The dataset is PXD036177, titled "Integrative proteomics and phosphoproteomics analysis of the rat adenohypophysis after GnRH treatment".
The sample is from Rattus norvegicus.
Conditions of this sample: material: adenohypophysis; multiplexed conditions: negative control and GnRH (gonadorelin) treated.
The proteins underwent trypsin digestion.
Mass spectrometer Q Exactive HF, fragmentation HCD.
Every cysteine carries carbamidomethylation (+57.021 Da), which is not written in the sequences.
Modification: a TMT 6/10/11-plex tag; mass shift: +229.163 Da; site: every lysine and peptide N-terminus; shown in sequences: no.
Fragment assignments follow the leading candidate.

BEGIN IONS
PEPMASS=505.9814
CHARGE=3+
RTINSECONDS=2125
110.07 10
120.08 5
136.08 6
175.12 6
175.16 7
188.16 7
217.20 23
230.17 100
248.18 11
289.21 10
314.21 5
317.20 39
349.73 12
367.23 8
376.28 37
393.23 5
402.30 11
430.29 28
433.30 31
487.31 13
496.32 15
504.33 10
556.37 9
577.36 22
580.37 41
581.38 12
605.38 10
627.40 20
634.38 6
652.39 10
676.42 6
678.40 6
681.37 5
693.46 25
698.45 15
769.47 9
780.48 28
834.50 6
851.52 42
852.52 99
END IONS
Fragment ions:
376.28 → y1 +K
504.33 → y2 +Q
605.38 → y3 +T
676.42 → y4 +A
556.37 → b4
627.40 → b5 +A
769.47 → b7 +AA
487.31 → y2-NH3
230.17 → whole tag
Interpretation: AALAAAAAATQK - confident, 99%
Theoretical neutral mass: 1514.9186 Da | Intensity explained: 28% | Precursor neutral mass: 1514.922 Da | Residues whose order the peaks leave open: A1-A4